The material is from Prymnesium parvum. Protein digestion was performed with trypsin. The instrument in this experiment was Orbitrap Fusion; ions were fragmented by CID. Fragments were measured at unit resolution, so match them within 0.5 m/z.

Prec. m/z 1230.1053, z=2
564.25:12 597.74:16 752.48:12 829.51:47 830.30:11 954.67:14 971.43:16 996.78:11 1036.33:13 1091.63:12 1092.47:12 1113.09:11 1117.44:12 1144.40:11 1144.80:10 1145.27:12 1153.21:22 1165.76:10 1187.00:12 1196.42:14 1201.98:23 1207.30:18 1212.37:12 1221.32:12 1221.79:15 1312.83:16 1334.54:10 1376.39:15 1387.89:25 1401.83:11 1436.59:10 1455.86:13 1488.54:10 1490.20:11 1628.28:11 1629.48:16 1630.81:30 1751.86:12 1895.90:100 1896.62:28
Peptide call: EALLHPYFTQDSIDAVNELQR (confidence 90%)
Elemental formula: C109H167N29O36 | Calculated monoisotopic mass: 2458.2129 Da | Precursor error: -6.8 ppm | Share of listed intensity explained: 40% | Backbone bonds with an ion: 6 of 20 | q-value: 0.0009 | Protein match: cyclin-dependent kinase (AB1Y20_009205, A0AB34K3X5) | Location: 283-303 | Neutral mass: 2458.196 Da | Stretches of unproven order: A2-H5, P6-F8, Q10-D11, S12-D14, A15-R21
Peak assignments: 1895.90 [y16], 829.51 [y7], 1630.81 [b14], 1387.89 [y12], 971.43 [b8], 564.25 [b5], 1221.32 [precursor-H2O++], 1144.40 [y10], 1488.54 [y13], 1165.76 [y20++]